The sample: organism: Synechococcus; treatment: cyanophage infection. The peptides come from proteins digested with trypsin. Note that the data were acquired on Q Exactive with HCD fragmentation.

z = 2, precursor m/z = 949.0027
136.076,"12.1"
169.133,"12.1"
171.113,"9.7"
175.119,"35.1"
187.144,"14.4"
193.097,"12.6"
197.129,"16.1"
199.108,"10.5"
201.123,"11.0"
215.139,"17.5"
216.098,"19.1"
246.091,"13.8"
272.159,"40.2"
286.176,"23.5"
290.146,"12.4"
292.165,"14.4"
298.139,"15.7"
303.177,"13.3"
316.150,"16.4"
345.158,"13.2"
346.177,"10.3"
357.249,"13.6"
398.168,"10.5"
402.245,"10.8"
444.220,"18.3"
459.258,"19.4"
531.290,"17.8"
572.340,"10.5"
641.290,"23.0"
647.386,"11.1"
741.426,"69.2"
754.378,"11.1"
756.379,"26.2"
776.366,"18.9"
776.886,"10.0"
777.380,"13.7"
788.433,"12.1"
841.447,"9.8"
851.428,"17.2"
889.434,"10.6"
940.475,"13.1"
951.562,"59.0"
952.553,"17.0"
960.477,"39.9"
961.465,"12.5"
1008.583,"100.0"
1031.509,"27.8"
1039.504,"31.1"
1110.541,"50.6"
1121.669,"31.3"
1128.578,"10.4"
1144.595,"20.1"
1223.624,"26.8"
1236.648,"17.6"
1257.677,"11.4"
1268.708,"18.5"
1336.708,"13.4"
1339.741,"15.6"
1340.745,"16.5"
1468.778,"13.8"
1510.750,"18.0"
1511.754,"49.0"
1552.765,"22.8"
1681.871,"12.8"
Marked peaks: 175.12 is y1 | 303.18 is y2 | 402.25 is y3 | 531.29 is y4 | 741.43 is y6 | 951.56 is y8 | 1008.58 is y9 | 1121.67 is y10 | 1268.71 is y11 | 1339.74 is y12 | 1468.78 is y13 | 316.15 is b3 | 889.43 is b8 | 298.14 is b3-H2O | 1340.75 is y12 M+1
Ranking:
1. VSEIEAM(ox)LGPLPLEVQR | 0.90
PTMs: oxidation on M7
Monoisotopic mass: 1896.0026 Da
Precursor error: -6.2 ppm
Intensity explained: 33%
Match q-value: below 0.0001
Precursor neutral mass: 1895.991 Da
Order taken from the database: V1-E3, P10-L11, P12-L13
Another precursor seems to contribute: SQPTFLIASTGGAGSDFLK, 2+, precursor 948.99. Ions: 216.10 is b2 | 851.43 is y9 | 1039.50 is y11 | 1110.54 is y12 | 1223.62 is y13 | 1336.71 is y14 | 1681.87 is y17